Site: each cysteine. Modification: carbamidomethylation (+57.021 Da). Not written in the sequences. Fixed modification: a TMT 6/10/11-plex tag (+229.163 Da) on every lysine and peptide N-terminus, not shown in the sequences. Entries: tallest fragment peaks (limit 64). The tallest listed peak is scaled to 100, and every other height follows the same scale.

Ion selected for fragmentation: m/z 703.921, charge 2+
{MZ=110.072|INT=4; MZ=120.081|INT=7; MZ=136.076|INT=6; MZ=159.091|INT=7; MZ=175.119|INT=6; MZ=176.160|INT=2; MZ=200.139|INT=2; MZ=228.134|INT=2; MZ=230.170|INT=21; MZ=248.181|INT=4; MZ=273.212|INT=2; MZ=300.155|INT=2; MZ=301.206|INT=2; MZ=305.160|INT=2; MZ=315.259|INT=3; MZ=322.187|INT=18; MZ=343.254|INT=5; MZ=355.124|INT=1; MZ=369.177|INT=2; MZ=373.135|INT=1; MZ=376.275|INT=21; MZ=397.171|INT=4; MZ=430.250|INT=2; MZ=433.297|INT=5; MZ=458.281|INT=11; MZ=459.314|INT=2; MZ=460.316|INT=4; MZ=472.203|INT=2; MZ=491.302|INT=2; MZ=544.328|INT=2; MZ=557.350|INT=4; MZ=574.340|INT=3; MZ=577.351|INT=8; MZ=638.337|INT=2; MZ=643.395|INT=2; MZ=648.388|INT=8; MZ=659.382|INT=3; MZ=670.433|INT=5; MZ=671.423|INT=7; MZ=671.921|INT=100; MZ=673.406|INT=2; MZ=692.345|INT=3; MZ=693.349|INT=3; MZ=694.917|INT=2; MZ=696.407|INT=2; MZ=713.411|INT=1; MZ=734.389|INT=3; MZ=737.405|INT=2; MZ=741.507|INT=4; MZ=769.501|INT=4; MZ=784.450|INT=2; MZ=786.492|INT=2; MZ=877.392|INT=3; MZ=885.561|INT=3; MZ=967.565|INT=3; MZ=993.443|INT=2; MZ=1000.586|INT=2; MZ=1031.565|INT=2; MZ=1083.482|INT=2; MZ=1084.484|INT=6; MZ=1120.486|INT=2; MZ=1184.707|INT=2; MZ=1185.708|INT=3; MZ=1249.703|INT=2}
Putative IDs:
  LDVLVM[Oxidation]DK - 0.99
Modifications: oxidation on M6 | Molecular formula: C57[13C]8H113N11[15N]2O18S | Calculated mass: 1405.8256 Da | Matched intensity: 57% | Bond coverage: 7 of 7 | Stretches of unproven order: none
Matched peaks: 230.170: intact tag; 315.259: a(1); 343.254: b(1); 376.275: y(1); 458.281: b(2); 491.302: y(2); 557.350: b(3); 574.340: y(3)-64; 638.337: y(3); 670.433: b(4); 671.921: parent-64^2; 673.406: y(4)-64; 694.917: parent-18^2; 737.405: y(4); 741.507: a(5); 769.501: b(5); 786.492: y(5)-64; 885.561: y(6)-64; 967.565: b(7)-64; 1000.586: y(7)-64; 1031.565: b(7)
Probable second peptide in the scan: AMGDDGTWGLNIAGSGK (3+), giving 433.297: y(2); 577.351: y(4); 648.388: y(5); 877.392: b(7); 1120.486: b(9)

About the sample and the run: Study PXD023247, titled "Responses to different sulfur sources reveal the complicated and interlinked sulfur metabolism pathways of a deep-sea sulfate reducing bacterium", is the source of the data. Sampled organism(s): Oceanidesulfovibrio marinus. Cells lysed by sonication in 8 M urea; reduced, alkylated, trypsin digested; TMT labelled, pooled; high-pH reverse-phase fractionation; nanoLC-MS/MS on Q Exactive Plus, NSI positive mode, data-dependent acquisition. The peptides result from digestion with trypsin. Fragmentation: HCD; instrument: Q Exactive Plus.